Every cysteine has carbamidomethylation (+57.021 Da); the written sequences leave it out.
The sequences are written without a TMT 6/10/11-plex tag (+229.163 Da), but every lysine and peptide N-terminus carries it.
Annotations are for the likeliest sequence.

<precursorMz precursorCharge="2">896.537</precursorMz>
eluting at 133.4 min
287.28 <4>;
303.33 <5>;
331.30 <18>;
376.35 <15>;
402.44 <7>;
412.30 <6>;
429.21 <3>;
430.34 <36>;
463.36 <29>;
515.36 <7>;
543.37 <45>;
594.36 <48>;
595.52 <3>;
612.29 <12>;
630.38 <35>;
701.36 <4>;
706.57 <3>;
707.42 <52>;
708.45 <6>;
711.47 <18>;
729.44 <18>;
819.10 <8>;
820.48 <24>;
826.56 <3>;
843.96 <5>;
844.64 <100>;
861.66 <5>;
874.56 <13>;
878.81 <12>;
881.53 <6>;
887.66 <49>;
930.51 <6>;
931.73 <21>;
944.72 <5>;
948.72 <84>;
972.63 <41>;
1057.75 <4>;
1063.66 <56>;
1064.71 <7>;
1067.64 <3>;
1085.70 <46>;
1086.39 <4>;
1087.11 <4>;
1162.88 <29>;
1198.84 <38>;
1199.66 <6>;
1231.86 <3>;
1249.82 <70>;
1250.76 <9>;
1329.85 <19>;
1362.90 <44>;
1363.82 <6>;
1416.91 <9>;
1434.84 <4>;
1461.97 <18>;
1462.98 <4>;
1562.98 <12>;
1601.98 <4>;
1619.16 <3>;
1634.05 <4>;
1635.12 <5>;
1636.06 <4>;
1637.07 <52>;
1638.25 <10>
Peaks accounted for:
a1: 303.33
b1: 331.30
y1: 376.35
a2: 402.44
b2-H2O: 412.30
b2: 430.34
y2: 463.36
a3: 515.36
b3: 543.37
y3: 594.36
y3 isotope: 595.52
b4: 630.38
y4: 707.42
y4 isotope: 708.45
b5-H2O: 711.47
b5: 729.44
y5: 820.48
b6-H2O: 826.56
b6: 844.64
precursor-H2O^2: 887.66
a7: 944.72
y6: 948.72
b7: 972.63
a8: 1057.75
y7: 1063.66
y7 isotope: 1064.71
b8-H2O: 1067.64
b8: 1085.70
y8: 1162.88
b9: 1198.84
b9 isotope: 1199.66
y9-H2O: 1231.86
y9: 1249.82
y9 isotope: 1250.76
b10: 1329.85
y10: 1362.90
y10 isotope: 1363.82
b11: 1416.91
y11: 1461.97
y11 isotope: 1462.98
Plausible peptides:
- TVLSVDQIIMSK (prob. 0.99)
PTMs: only the fixed ones | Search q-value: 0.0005

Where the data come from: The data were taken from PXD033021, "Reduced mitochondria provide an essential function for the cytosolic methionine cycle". Origin (species): Paratrimastix pyriformis. Sample details: material: cells; tmt channels: differential centrifugation subcellular fractions (LOPIT). Cleaved with trypsin. Run on Orbitrap Fusion, fragmented with CID. Fragments were measured at unit resolution, so match them within 0.5 m/z.